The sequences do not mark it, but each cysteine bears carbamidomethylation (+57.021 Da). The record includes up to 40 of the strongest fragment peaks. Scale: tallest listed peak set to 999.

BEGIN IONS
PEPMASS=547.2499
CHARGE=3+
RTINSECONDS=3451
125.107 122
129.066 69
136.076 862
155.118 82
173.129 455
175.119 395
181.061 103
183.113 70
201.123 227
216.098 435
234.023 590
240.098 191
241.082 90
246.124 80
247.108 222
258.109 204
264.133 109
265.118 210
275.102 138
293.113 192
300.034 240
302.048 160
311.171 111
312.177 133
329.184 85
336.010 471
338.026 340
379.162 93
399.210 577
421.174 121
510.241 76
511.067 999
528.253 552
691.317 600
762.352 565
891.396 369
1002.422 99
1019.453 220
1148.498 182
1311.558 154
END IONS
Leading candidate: LSQYEQEAYESHR, probability 0.99
Formula: C70H102N20O26; Theoretical neutral mass: 1638.7274 Da; Explained intensity: 67%; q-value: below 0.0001; Protein match: Ubiquitin-like domain-containing protein (LtaPh_2522800, A0A640KJV3); Position in protein: 22-34; Protein's organism: Leishmania tarentolae; Observed mass: 1638.728 Da; Residues the ladder does not order: L1-S2
Interpreted peaks: y1 175.119 | y2 312.177 | y3 399.210 | y4 528.253 | y5 691.317 | y6 762.352 | y7 891.396 | y8 1019.453 | y9 1148.498 | y10 1311.558 | b2 201.123 | b3 329.184 | y4-H2O 510.241 | y8-NH3 1002.422 | b2-H2O 183.113 | b3-H2O 311.171 | a2 173.129 | int. SQ 216.098 | int. EQ-H2O 240.098 | int. EQ 258.109 | int. YE-CO 265.118 | int. YE-H2O 275.102 | int. YE 293.113 | int. SQY 379.162 | int. QYE 421.174 | Y immonium 136.076

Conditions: Organisms in this study: Leishmania tarentolae and Trypanosoma cruzi cruzi. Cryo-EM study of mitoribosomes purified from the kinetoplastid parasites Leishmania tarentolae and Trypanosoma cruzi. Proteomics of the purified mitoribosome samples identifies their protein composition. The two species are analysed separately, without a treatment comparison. Digestion protease: trypsin. The instrument was Q Exactive, and the fragmentation method was HCD.